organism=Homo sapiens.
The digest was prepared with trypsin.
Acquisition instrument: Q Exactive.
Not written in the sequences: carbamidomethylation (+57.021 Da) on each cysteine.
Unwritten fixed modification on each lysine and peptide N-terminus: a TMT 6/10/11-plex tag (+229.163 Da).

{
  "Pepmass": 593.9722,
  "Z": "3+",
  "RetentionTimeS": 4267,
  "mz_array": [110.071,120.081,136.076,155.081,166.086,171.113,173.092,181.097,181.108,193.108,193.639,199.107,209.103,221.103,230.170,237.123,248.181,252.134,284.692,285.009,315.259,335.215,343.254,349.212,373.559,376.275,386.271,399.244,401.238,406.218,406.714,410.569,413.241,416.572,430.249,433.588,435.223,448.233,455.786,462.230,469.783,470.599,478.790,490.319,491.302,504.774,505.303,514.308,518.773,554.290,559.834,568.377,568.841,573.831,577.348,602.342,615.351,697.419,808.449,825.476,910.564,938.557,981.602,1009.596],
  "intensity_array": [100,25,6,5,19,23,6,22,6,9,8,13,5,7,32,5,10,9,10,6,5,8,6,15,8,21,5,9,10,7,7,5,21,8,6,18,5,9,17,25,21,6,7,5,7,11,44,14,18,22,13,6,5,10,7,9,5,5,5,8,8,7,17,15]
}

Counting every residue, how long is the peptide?
Length: 13 residues.

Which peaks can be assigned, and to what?
166.086	y1
237.123	y2
435.223	y4
386.271	b1
193.639	b1 2+
462.230	b5 2+
518.773	b6 2+
554.290	b7 2+
568.377	b3-H3PO4
284.692	b3-H3PO4 2+
697.419	b4-H3PO4
349.212	b4-H3PO4 2+
825.476	b5-H3PO4
413.241	b5-H3PO4 2+
938.557	b6-H3PO4
469.783	b6-H3PO4 2+
1009.596	b7-H3PO4
505.303	b7-H3PO4 2+
573.831	b8-H3PO4 2+
155.081	internal TA-H2O
171.113	internal TP-CO
173.092	internal TA
181.097	internal TP-H2O
181.108	internal AH-CO
199.107	internal TP
209.103	internal AH
110.071	H immonium
120.081	F immonium
230.170	whole tag

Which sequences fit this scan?
RLS(ph)EQLAHTPTAF (secure)

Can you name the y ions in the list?
y1, y2 and y4.

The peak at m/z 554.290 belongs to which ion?
m/z 554.290 is labelled b7 2+, which refers to the first 7 residues (RLSEQLA), charge 2+.